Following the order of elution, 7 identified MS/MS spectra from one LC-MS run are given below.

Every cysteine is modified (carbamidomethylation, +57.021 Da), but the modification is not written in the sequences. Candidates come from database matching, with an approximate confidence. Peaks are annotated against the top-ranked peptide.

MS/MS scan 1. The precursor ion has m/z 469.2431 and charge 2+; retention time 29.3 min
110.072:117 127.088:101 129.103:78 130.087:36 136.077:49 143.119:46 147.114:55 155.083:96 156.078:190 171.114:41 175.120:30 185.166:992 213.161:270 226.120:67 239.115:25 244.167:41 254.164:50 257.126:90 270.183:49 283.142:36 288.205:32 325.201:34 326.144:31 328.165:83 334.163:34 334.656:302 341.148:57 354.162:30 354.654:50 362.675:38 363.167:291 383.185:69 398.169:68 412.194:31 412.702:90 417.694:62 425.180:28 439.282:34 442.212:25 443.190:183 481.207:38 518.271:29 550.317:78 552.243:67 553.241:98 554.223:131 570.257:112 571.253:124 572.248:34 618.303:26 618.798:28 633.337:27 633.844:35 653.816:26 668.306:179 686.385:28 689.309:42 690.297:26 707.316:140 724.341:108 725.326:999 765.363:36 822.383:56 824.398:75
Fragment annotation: 110.072 imm(H); 127.088 int. GP-CO; 155.083 int. GP; 156.078 y1; 185.166 a2; 213.161 b2; 226.120 int. PQ; 239.115 y2-H2O; 257.126 y2; 270.183 b3; 283.142 int. GPQ; 326.144 y6-NH3++; 328.165 y3; 334.656 y6++; 341.148 int. PQD; 354.162 y7-H2O++; 354.654 y7-NH3++; 363.167 y7++; 398.169 int. GPQD; 412.702 y8++; 425.180 y4-H2O; 443.190 y4; 553.241 y5-H2O; 554.223 y5-NH3; 571.253 y5; 668.306 y6; 707.316 y7-H2O; 725.326 y7; 824.398 y8
Proposed peptide: LVGPQDATH (confidence 99%)
Monoisotopic mass: 936.4665 Da | Share of listed intensity explained: 76%

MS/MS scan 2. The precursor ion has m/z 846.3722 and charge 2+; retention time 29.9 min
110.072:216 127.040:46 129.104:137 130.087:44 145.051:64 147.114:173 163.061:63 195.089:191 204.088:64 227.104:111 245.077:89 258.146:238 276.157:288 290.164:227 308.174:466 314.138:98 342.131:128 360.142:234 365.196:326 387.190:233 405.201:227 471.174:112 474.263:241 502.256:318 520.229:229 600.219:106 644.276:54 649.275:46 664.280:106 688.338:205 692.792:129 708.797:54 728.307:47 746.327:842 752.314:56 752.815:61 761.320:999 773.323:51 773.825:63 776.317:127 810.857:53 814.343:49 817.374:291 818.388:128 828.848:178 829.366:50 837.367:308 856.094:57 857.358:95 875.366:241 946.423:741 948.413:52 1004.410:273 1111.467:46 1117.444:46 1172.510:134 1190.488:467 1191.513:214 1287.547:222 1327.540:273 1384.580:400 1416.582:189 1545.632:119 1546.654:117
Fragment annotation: 110.072 imm(H); 129.104 y1-H2O; 130.087 y1-NH3; 147.114 y1; 195.089 int. HG; 227.104 int. EP; 245.077 int. ED; 258.146 y2-H2O; 276.157 y2; 290.164 b3-H2O; 308.174 b3; 342.131 int. PED; 365.196 b4; 387.190 y3-H2O; 405.201 y3; 471.174 int. EPED; 474.263 a5; 502.256 b5; 520.229 y4; 600.219 int. PEDEE; 644.276 b11++; 649.275 y5; 664.280 y10++; 688.338 b6; 692.792 y11++; 708.797 b12++; 728.307 y6-H2O; 746.327 y6; 752.314 y12-H2O++; 752.815 y12-NH3++; 761.320 y12++; 773.323 b13++; 773.825 b13++ iso1; 810.857 y13++; 817.374 b7; 837.367 precursor-H2O++; 857.358 y7-H2O; 875.366 y7; 946.423 b8; 1004.410 y8; 1172.510 b10; 1190.488 y9; 1287.547 b11; 1327.540 y10; 1384.580 y11; 1416.582 b12; 1545.632 b13
Proposed peptide: AVHGHWEEPEDEEK (confidence 99%)
Monoisotopic mass: 1690.7223 Da | Share of listed intensity explained: 87%

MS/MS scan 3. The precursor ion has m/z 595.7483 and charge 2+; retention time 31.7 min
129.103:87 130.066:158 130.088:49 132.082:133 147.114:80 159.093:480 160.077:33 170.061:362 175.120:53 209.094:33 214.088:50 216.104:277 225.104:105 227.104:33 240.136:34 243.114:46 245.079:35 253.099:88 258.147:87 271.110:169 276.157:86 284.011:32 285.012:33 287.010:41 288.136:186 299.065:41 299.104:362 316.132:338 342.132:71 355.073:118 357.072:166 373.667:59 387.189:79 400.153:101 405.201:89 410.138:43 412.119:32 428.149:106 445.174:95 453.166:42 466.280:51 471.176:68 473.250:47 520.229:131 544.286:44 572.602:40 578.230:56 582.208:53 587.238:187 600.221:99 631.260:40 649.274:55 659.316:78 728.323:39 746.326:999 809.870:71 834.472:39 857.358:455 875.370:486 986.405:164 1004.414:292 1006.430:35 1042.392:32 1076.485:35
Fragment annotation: 129.103 y1-H2O; 130.088 y1-NH3; 147.114 y1; 159.093 imm(W); 209.094 int. EP-H2O; 227.104 int. EP; 245.079 int. ED; 258.147 y2-H2O; 276.157 y2; 288.136 a2; 316.132 b2; 342.132 int. PED; 373.667 y6++; 387.189 y3-H2O; 405.201 y3; 445.174 b3; 471.176 int. EPED; 520.229 y4; 587.238 precursor-NH3++; 600.221 int. PEDEE; 631.260 y5-H2O; 649.274 y5; 746.326 y6; 857.358 y7-H2O; 875.370 y7; 986.405 y8-H2O; 1004.414 y8
Proposed peptide: WEEPEDEEK (confidence 99%)
Monoisotopic mass: 1189.4775 Da | Share of listed intensity explained: 60%

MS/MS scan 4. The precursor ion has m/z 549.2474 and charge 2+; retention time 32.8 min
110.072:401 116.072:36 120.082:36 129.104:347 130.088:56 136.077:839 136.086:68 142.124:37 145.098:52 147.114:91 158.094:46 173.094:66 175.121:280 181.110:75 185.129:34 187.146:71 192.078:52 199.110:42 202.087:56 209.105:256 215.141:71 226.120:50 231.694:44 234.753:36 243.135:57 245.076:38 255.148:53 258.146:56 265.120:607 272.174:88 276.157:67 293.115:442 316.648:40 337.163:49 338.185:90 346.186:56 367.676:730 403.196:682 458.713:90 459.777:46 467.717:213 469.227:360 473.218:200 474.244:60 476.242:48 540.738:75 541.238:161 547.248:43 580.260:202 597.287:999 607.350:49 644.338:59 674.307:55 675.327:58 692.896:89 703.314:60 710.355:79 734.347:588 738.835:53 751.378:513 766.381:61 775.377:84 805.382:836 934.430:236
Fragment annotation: 110.072 imm(H); 136.077 imm(Y); 158.094 y1-NH3; 175.121 y1; 181.110 int. AH-CO; 209.105 int. AH; 265.120 a2; 293.115 b2; 337.163 int. AHQ; 338.185 y2; 367.676 y5++; 403.196 y6++; 458.713 y7-H2O++; 467.717 y7++; 469.227 y3; 540.738 precursor-NH3++; 580.260 y4-NH3; 597.287 y4; 734.347 y5; 805.382 y6; 934.430 y7
Proposed peptide: YEAHQMYR (confidence 99%)
Monoisotopic mass: 1096.4760 Da | Share of listed intensity explained: 70%

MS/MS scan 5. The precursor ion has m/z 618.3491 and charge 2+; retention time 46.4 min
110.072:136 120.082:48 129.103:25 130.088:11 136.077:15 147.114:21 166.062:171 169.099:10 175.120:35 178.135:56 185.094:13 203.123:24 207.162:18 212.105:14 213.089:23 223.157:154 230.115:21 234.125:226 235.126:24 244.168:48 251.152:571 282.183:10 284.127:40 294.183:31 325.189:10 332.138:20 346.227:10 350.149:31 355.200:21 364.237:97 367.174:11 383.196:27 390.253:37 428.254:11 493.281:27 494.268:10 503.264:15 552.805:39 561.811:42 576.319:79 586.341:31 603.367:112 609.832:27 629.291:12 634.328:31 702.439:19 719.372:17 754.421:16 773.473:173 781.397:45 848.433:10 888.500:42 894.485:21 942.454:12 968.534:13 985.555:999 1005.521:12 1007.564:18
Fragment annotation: 110.072 imm(H); 120.082 imm(F); 169.099 int. PA; 175.120 y1; 185.094 int. PD-CO; 213.089 int. PD; 223.157 a2; 251.152 b2; 282.183 int. PAL; 284.127 int. PDA; 350.149 int. HPD; 383.196 int. PDAV; 493.281 y9++; 552.805 y10-H2O++; 561.811 y10++; 586.341 y5-NH3; 603.367 y5; 702.439 y6; 773.473 y7; 888.500 y8; 968.534 y9-NH3; 985.555 y9
Proposed peptide: LHPDAVPALFR (confidence 99%)
Monoisotopic mass: 1234.6822 Da | Share of listed intensity explained: 68%

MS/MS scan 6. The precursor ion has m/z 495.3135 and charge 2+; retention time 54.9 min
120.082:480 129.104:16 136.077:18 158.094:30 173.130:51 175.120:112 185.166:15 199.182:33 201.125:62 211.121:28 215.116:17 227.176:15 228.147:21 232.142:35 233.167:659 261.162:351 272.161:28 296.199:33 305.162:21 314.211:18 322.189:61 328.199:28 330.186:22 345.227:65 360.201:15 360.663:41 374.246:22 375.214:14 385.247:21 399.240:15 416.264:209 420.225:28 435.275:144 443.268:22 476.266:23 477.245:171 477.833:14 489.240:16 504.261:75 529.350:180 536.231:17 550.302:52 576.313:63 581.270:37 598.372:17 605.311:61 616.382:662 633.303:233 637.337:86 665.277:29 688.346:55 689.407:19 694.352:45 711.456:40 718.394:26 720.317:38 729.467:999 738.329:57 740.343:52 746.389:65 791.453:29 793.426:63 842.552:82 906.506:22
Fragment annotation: 120.082 imm(F); 158.094 y1-NH3; 173.130 int. LS-CO; 175.120 y1; 199.182 int. LL-CO; 201.125 int. LS; 215.116 y2-NH3; 227.176 int. LL; 232.142 y2; 233.167 a2; 261.162 b2; 272.161 int. SLA; 296.199 int. LLS-H2O; 314.211 int. LLS; 328.199 y3-NH3; 345.227 y3; 374.246 b3; 385.247 int. LSLA; 399.240 y4-NH3; 416.264 y4; 443.268 b4-H2O; 529.350 y5; 598.372 y6-H2O; 616.382 y6; 711.456 y7-H2O; 729.467 y7; 842.552 y8
Proposed peptide: FLLSLALGR (confidence 99%)
Monoisotopic mass: 988.6070 Da | Share of listed intensity explained: 71%

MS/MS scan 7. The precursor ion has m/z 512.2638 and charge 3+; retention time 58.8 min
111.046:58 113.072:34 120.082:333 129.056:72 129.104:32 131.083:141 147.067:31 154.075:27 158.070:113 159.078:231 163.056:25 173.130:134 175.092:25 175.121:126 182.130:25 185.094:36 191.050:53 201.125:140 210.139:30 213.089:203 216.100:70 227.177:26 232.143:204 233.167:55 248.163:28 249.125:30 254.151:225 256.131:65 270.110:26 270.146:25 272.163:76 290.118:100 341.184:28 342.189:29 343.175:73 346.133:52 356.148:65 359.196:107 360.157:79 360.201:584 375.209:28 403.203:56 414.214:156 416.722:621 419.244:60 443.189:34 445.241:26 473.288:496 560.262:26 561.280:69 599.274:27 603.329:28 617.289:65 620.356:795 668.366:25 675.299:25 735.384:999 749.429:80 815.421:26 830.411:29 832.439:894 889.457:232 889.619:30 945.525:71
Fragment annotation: 120.082 imm(F); 173.130 int. LS-CO; 175.121 y1; 185.094 int. PD-CO; 201.125 int. LS; 213.089 int. PD; 232.143 y2; 342.189 y3-H2O; 343.175 y3-NH3; 360.157 int. PDF; 360.201 y3; 416.722 y7++; 473.288 y4; 603.329 y5-NH3; 620.356 y5; 735.384 y6; 815.421 y7-NH3; 832.439 y7; 945.525 y8
Proposed peptide: (+43.01)-SLSCVLPDFLQGR (confidence 99%)
Monoisotopic mass: 1533.7610 Da | Share of listed intensity explained: 67%

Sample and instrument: Sample origin: Homo sapiens. The peptide ions were fragmented by HCD.